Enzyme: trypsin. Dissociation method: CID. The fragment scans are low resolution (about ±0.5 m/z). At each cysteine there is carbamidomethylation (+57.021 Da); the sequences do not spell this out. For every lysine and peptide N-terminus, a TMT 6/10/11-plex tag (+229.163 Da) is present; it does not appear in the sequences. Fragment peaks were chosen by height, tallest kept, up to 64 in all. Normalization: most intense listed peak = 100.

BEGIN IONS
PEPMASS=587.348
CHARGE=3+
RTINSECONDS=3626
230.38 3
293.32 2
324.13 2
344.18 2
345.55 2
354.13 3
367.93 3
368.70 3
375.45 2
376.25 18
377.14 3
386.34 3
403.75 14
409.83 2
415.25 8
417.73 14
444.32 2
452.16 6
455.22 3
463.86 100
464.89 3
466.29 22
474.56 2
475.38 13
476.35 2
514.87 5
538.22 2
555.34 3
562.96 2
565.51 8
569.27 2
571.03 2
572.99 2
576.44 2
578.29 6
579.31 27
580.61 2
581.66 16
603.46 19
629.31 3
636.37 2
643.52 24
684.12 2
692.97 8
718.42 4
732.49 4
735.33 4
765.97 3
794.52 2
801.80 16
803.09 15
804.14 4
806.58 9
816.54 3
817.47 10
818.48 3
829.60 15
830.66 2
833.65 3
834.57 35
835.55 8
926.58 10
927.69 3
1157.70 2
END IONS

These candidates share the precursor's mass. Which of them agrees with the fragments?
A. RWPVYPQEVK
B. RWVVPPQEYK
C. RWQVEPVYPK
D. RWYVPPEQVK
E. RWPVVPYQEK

Answer: D (RWYVPPEQVK).

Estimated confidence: confident, 99%
Fragment annotation: 463.86 (y6(2+)), 834.57 (b4), 579.31 (b7(2+)), 643.52 (b8(2+)), 466.29 (b5(2+)), 603.46 (y3), 376.25 (y1), 581.66 (prec-H2O(3+)), 829.60 (y5), 417.73 (b4(2+)), 475.38 (y2), 926.58 (y6), 817.47 (b4-NH3), 806.58 (a4), 835.55 (b4+i), 692.97 (b9(2+)), 415.25 (y5(2+)), 514.87 (b6(2+)), 732.49 (y4), 718.42 (b3-NH3), 735.33 (b3), 377.14 (y1+i), 818.48 (b4-NH3+i), 386.34 (b1), 555.34 (b2-NH3), 927.69 (y6+i), 816.54 (b4-H2O), 1157.70 (b7), 830.66 (y5+i), 476.35 (y2+i)